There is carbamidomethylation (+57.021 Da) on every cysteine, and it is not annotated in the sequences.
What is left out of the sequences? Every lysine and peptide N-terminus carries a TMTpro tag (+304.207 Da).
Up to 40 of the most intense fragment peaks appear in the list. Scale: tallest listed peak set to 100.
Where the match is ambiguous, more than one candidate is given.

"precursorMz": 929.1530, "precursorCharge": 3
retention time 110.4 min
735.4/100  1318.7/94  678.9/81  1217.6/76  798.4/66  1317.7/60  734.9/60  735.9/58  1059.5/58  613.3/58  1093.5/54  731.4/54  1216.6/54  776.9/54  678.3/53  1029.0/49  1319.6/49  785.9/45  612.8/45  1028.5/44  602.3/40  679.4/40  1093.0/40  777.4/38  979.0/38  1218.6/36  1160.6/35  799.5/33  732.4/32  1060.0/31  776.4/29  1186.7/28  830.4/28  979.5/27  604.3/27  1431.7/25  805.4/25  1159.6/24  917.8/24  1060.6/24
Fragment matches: y4 = 602.3 | b8²⁺ = 612.8 | b9²⁺ = 678.3 | y5 = 731.4 | y5 M+1 = 732.4 | b10²⁺ = 735.4 | b11-H2O²⁺ = 776.4 | b11²⁺ = 785.9 | b4 = 798.4 | b4 M+1 = 799.5 | b12-NH3²⁺ or b12-H2O²⁺ = 805.4 | y6 = 830.4 | b15²⁺ = 979.0 | b16²⁺ = 1028.5 | b17²⁺ = 1093.0 | y9 = 1159.6 | y10 = 1216.6 | y11 = 1317.7
Leading candidate: QVEHPVTEMITGTDLVEWQLR
Match probability: 0.90
Modifications: only the fixed ones; Molecular formula: C117[13C]7H198N30[15N]2O38S; Share of listed intensity explained: 44%; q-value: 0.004; Protein match: Methylcrotonoyl-CoA carboxylase subunit alpha, mitochondrial (MCCC1, Q96RQ3); Location: 341-361; Neutral mass: 2784.437 Da; Residues whose order the peaks leave open: Q1-H4, P5-E8, T13-L15, W18-R21

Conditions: Organism of origin: Homo sapiens. Chemical proteomic (activity-based protein profiling) study of bicyclopyrrolidine acrylamide stereoprobes to find proteins they engage stereoselectively in human cancer cells, leading to a TRMT112 ligand that acts only in the METTL5 complex. These runs are fractions of one TMT multiplex from protein-directed ABPP in Ramos cells pretreated with non-alkyne competitors or DMSO and then with stereomatched alkyne probes. Conditions of this sample: strain: Ramos; material: cells; extract: streptavidin enrichment of probe-labelled proteins (protein-directed ABPP); method: TMT multiplex, MS3, Orbitrap; multiplexed conditions: DMSO or competitors FWG-1A, FWG-1B, FWG-2A, FWG-2B (50 µM, 3 h) followed by alkyne probes FWG-3A, FWG-3B, FWG-4A, FWG-4B (10 µM, 1 h); fraction: 07. Enzyme: trypsin. Which fragmentation method? CID. Fragment masses are of low resolution, good to about 0.5 m/z.